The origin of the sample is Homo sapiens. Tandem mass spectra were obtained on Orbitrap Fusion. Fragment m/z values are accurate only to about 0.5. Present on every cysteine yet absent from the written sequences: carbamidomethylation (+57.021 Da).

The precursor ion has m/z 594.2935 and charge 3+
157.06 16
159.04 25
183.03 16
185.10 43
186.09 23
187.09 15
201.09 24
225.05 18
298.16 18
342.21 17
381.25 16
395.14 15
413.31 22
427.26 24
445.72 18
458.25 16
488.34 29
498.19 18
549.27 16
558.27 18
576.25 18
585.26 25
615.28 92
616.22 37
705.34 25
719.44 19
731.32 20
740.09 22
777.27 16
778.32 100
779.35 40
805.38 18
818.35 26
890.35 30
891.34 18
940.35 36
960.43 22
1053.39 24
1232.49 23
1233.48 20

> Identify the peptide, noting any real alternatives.
- STSHK[Label:13C(6)15N(2)]PDEIYGMIER[Label:13C(6)15N(4)]	99%

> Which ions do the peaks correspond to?
m/z 185.10: y1
m/z 381.25: b7 2+
m/z 395.14: b4-H2O
m/z 427.26: y3
m/z 445.72: b8 2+
m/z 549.27: b5
m/z 558.27: y4
m/z 615.28: y5
m/z 616.22: y5 isotope
m/z 778.32: y6
m/z 779.35: y6 isotope
m/z 890.35: b8
m/z 1232.49: y10
m/z 1233.48: y10 isotope